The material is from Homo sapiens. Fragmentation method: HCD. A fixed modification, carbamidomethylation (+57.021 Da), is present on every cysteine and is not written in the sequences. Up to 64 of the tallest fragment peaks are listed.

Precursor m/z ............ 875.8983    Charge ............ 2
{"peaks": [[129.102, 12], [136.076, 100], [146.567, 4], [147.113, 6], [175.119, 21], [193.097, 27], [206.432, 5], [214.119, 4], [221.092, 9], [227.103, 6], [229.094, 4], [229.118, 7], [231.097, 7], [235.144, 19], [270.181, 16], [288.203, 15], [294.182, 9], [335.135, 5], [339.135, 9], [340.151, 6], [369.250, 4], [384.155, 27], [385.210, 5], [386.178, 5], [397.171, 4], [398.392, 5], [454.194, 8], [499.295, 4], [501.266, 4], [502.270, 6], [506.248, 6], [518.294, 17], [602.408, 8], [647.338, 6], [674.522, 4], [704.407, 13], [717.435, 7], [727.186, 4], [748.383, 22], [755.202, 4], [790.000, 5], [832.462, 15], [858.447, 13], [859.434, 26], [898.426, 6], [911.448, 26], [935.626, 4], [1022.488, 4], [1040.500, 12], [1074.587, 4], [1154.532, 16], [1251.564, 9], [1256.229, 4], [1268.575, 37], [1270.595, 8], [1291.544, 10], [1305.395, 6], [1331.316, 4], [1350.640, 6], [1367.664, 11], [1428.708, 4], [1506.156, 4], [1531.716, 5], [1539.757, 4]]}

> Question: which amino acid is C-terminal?
R (arginine).

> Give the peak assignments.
{"136.08": "imm(Y)", "1268.58": "y10", "193.10": "a2", "384.16": "b3", "911.45": "y7", "748.38": "y6", "175.12": "y1", "518.29": "y4", "1154.53": "y9", "288.20": "y2", "1040.50": "y8", "221.09": "b2", "231.10": "internal-TE", "647.34": "y5", "214.12": "internal-VN", "229.09": "internal-NN", "1022.49": "y8-H2O", "501.27": "y4-NH3"}

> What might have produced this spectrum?
GYYVNNEYTETELR
Confidence: 0.99